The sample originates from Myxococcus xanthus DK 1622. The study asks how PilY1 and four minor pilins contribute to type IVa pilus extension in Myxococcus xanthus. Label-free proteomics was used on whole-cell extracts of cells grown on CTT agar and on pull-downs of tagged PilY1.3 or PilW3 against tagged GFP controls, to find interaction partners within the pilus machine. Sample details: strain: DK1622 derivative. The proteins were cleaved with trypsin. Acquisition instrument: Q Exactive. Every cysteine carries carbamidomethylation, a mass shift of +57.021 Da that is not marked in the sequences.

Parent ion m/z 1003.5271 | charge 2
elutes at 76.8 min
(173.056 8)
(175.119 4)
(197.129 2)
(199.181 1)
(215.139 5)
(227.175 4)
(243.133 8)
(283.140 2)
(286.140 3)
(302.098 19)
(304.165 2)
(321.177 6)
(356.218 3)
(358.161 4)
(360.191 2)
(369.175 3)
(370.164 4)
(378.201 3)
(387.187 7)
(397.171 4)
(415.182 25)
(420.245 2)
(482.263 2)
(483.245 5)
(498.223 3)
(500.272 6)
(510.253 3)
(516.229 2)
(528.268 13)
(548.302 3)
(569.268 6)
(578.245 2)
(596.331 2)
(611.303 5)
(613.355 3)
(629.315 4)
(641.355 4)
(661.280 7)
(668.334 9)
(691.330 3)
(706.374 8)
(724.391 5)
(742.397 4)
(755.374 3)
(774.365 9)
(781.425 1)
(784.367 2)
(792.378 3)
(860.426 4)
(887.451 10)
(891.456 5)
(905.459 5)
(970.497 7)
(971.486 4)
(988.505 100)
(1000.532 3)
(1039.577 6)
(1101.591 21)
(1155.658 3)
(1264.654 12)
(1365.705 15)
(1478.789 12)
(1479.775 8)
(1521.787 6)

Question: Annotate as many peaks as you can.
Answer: 321.177 = y3 +SSK; 420.245 = y4 +V; 548.302 = y5 +Q; 706.374 = y7 +GT; 891.456 = y9 +GQ; 988.505 = y10 +P; 1101.591 = y11 +I; 1264.654 = y12 +Y; 1365.705 = y13 +T; 1478.789 = y14 +L; 173.056 = b2 +GD; 302.098 = b3 +E; 415.182 = b4 +L; 528.268 = b5 +I; 641.355 = b6 +L; 742.397 = b7 +T; 905.459 = b8 +Y; 970.497 = y10-H2O; 971.486 = y10-NH3; 397.171 = b4-H2O; 510.253 = b5-H2O; 724.391 = b7-H2O; 887.451 = b8-H2O; 1000.532 = b9-H2O; 387.187 = a4; 500.272 = a5; 613.355 = a6; 197.129 = int. LT-H2O; 199.181 = int. LI-CO; 215.139 = int. LT; 227.175 = int. LI; 243.133 = int. EL; 283.140 = int. PGQ; 356.218 = int. ELI; 358.161 = int. DEL; 360.191 = int. LTY-H2O; 378.201 = int. LTY; 569.268 = int. PGQGTQ

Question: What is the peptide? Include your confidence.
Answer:
1. GDELILTYIPGQGTQVSSK (confidence 0.99)